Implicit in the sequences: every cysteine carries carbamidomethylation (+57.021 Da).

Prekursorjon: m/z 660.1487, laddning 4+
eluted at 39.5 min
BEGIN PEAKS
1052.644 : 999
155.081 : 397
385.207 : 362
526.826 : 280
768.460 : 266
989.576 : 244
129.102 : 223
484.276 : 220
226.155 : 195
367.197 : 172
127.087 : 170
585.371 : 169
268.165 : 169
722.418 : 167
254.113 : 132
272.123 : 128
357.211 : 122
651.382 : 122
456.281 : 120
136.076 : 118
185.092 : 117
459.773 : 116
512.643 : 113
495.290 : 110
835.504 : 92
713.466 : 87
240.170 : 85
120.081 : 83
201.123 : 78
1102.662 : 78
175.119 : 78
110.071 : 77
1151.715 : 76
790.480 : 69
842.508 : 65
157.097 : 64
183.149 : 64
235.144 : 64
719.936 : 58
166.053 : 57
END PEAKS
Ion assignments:
175.12: y1
585.37: y5
713.47: y6
842.51: y7
1052.64: y9
526.83: y9^2+
1151.72: y10
719.94: y13^2+
768.46: y14^2+
512.64: y14^3+
155.08: b2
268.17: b3
790.48: b8
459.77: b9^2+
989.58: b10
495.29: b10^2+
1102.66: b11
127.09: a2
240.17: a3
157.10: internal-PS-CO
185.09: internal-PS
201.12: internal-SL
226.16: internal-PK
254.11: internal-PSS-H2O
272.12: internal-PSS
385.21: internal-LPSS
484.28: internal-PSSLV
651.38: internal-PKPSLQ
Putative IDs:
* GPLPKPSLQALPSSLVPLEKPVTLR: 99%
Elemental formula: C122H209N31O33
From protein: Platelet glycoprotein VI (GP6, Q9HCN6)
Protein positions: 23-47
Taxon: Homo sapiens
Order not shown by the fragments: G1-P2, P4-L8, S13-L15, P17-L18, P21-L24

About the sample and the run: Origin (species): Homo sapiens. Conditions of this sample: material: urine; clinical group: healthy; extract: protein fraction (ultrafiltration retentate, digested); fraction: fraction 6; method: LC-MS/MS, Q Exactive. Dissociation method: HCD.